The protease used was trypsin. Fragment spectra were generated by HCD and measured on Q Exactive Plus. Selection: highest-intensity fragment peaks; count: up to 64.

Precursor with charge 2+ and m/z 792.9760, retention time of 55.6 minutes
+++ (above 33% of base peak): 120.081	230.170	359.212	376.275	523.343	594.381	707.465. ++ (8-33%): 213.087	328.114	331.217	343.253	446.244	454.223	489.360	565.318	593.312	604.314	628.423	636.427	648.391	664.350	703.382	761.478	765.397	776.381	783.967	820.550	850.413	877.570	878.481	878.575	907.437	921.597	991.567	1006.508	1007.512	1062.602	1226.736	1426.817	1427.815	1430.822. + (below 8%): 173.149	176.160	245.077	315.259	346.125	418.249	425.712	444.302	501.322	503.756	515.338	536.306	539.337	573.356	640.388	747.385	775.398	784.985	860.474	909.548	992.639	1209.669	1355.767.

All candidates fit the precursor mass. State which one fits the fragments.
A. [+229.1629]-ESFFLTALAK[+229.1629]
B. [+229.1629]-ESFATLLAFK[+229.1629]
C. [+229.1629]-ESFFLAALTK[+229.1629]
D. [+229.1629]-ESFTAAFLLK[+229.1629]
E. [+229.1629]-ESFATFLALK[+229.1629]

Option B: [+229.1629]-ESFATLLAFK[+229.1629]. Series b and y, matched ions: 7 for A, 17 for B, 7 for C, 10 for D and 12 for E.

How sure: 99%
Labelled peaks: 120.081 F immonium | 230.170 whole tag | 331.217 a1 | 359.212 b1 | 376.275 y1 | 418.249 a2 | 446.244 b2 | 523.343 y2 | 565.318 a3 | 593.312 b3 | 594.381 y3 | 664.350 b4 | 707.465 y4 | 747.385 b5-18 | 765.397 b5 | 783.967 parent-18^2 | 820.550 y5 | 860.474 b6-18 | 878.481 b6 | 921.597 y6 | 991.567 b7 | 992.639 y7 | 1062.602 b8 | 1209.669 b9 | 1226.736 y9
Further peaks fit a co-eluting peptide: [+229.1629]-ATVFIFPDLNTGNNTYK[+229.1629] [z=3] - 501.322 b3 | 539.337 y2 | 640.388 y3 | 648.391 b4 | 761.478 b5